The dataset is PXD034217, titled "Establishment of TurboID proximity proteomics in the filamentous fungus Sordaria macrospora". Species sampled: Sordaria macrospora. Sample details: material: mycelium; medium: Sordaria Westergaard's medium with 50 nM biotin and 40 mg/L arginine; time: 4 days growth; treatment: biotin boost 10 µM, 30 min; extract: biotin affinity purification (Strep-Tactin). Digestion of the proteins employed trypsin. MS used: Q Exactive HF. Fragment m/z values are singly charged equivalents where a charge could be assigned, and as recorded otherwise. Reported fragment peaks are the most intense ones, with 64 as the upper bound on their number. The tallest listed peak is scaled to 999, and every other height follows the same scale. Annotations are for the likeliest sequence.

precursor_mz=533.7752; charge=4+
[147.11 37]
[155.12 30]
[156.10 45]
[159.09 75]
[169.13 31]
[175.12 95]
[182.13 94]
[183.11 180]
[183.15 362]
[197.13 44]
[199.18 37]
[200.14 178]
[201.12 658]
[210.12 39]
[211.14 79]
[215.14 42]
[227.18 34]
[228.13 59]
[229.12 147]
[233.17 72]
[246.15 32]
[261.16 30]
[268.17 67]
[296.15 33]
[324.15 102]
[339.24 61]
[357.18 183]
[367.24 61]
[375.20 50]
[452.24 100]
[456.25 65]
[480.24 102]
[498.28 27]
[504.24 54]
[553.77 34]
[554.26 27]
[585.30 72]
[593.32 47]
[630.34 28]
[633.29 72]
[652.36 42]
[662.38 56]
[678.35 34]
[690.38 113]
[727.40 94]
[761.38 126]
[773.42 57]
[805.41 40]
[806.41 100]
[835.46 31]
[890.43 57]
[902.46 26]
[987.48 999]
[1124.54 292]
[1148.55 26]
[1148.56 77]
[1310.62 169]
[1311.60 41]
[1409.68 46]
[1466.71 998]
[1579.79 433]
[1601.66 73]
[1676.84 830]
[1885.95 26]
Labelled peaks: imm(W) at 159.09 | int(VP-CO) at 169.13 | y1 at 175.12 | int(PI-CO) at 183.15 | int(VP) at 197.13 | int(QV-CO) at 200.14 | a2 at 201.12 | int(PI) at 211.14 | int(QV) at 228.13 | b2 at 229.12 | int(PIG) at 268.17 | int(WH-CO) at 296.15 | int(WH) at 324.15 | b3 at 357.18 | int(VPIG) at 367.24 | y3 at 375.20 | b4 at 456.25 | int(GVWH) at 480.24 | y4 at 504.24 | y9-H2O^2+ at 553.77 | y9-NH3^2+ at 554.26 | y5 at 633.29 | int(PIGVWH) at 690.38 | y6 at 761.38 | b14-NH3^2+ at 806.41 | y7 at 890.43 | y8 at 987.48 | y9 at 1124.54 | y10 at 1310.62 | y11 at 1409.68 | y12 at 1466.71 | y13 at 1579.79 | y14 at 1676.84 | y16-H2O at 1885.95
Proposed peptides:
  DIQVPIGVWHPEKEEAER 0.99
Mods: none
Precursor error: +0.9 ppm
Backbone bonds with an ion: 15 of 17
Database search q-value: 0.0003
Species: Sordaria macrospora
Residues the ladder does not order: D1-I2, A16-E17